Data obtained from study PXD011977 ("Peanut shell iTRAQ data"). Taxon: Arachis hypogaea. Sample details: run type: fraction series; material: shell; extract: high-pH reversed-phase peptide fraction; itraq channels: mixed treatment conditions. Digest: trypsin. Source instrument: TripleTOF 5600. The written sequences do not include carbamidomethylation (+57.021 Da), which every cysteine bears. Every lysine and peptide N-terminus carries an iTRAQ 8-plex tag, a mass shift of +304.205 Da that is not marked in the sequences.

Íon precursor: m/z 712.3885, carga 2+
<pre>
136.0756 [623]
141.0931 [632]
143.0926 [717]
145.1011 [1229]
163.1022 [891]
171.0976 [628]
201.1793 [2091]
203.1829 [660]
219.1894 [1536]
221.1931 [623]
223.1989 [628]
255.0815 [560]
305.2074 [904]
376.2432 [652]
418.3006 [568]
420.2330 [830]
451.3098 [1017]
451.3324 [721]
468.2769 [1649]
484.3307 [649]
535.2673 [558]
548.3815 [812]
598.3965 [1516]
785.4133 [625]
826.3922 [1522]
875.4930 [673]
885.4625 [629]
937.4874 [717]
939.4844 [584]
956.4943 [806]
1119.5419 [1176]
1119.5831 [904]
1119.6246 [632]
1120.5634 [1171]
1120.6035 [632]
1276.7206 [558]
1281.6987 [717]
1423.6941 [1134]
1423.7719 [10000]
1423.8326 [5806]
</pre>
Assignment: YAGN(+0.98)DFK [strong, 90%]
Modified residues: deamidation on N4; Elemental formula: C51[13C]14H98N14[15N]2O19; Theoretical neutral mass: 1422.7605 Da; Precursor mass error: +1.4 ppm; Matched intensity: 37%; Backbone bonds with an ion: 4 of 6; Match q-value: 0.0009; Neutral mass: 1422.762 Da
Peak labels:
136.0756,Y immonium
451.3098,y1
468.2769,b1
598.3965,y2
826.3922,b5
885.4625,y5
939.4844,y6-NH3
956.4943,y6
1423.7719,parent